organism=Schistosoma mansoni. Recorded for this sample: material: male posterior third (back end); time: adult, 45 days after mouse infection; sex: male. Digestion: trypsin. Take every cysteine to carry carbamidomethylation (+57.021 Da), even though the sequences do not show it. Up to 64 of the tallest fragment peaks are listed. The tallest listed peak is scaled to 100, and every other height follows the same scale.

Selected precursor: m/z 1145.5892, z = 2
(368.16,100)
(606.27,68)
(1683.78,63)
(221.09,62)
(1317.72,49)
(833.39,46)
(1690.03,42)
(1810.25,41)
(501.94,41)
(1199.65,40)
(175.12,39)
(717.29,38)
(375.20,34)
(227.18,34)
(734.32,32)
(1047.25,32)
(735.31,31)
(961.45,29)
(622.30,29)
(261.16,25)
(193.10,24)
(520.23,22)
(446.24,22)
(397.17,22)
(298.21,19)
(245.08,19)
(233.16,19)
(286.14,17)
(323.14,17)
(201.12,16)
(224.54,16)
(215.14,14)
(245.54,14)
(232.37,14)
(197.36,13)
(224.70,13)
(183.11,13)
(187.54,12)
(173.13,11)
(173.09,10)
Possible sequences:
- SEM[Oxidation]SGNLLQALLAIVQCANNK (prob. 90%)
Elemental formula: C95H164N28O33S2 | Precursor mass error: +7.9 ppm | Intensity explained: 22% | Residues whose order the peaks leave open: S1-I14, N20-K21
Peak labels: 261.16 [y2] | 375.20 [y3] | 446.24 [y4] | 606.27 [y5] | 734.32 [y6] | 833.39 [y7] | 717.29 [b7-H2O]